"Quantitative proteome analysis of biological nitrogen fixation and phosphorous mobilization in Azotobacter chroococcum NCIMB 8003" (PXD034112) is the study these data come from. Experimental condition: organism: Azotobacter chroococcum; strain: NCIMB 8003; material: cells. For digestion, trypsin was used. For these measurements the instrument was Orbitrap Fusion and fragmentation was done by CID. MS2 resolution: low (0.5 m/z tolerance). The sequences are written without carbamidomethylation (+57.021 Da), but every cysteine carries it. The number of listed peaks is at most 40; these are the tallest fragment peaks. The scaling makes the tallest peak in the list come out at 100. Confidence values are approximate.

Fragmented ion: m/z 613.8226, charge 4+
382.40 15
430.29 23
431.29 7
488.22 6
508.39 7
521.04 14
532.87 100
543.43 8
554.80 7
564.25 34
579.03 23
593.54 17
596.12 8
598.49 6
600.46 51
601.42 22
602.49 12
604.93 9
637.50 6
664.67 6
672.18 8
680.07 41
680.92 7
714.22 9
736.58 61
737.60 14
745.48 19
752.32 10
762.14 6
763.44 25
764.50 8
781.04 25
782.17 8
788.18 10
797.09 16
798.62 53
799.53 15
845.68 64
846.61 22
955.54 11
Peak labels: 430.29 (y4), 543.43 (y5), 600.46 (y6), 763.44 (y7), 382.40 (y7²⁺), 788.18 (b6), 672.18 (b11²⁺), 781.04 (b13²⁺), 845.68 (b14²⁺), 564.25 (b14³⁺), 637.50 (b16³⁺), 736.58 (y19³⁺ or b12-H2O²⁺), 745.48 (b12²⁺ or y7-H2O), 955.54 (b16²⁺ or b8-H2O), 431.29 (y4 M+1), 601.42 (y6 M+1), 764.50 (y7 M+1)
Peptide: MNLHEYQGKQLFAEYGLPVSK
Certainty: fairly confident, 90%
Modified residues: none; Theoretical neutral mass: 2451.2257 Da; Precursor error: +14.5 ppm; Share of listed intensity explained: 49%; Cleavages seen: 7 of 20; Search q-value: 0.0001; Neutral mass: 2451.261 Da; Stretches of unproven order: M1-Y6, Q7-L11, F12-A13, P18-K21